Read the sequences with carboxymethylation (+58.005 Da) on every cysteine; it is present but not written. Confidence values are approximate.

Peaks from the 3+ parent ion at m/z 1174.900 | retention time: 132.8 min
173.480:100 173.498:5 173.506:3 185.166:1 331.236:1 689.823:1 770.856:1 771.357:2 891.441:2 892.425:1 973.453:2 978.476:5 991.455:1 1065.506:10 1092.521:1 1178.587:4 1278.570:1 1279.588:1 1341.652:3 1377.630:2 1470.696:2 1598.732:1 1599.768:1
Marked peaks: {"331.236": "y3 +AIK", "891.441": "y8", "978.476": "y9 +S", "1065.506": "y10 +S", "1178.587": "y11 +I", "1341.652": "y12 +Y", "1470.696": "y13 +E", "1598.732": "y14 +Q", "991.455": "b10", "1092.521": "b11 +T", "1278.570": "b13 +AD", "1377.630": "b14 +V", "973.453": "b10-H2O", "185.166": "a2"}
Top hit: VISDTSDSSVTADVYLASLQEYISSDDTTQAIK
Assignment confidence: 90%
Modifications: none
Theoretical neutral mass: 3521.6785 Da
Cleavages seen: 12 of 32
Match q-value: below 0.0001
Measured neutral mass: 3521.678 Da
Residues whose order the peaks leave open: V1-V10, A12-D13, Y15-L19, D26-Q30, A31-K33

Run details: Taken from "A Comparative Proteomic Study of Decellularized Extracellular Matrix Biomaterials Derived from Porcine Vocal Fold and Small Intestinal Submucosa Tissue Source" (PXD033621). The biological material was derived from Sus scrofa. Recorded for this sample: material: vocal fold; treatment: native (not decellularized). Proteolysis was carried out with trypsin. Measured on Orbitrap Fusion.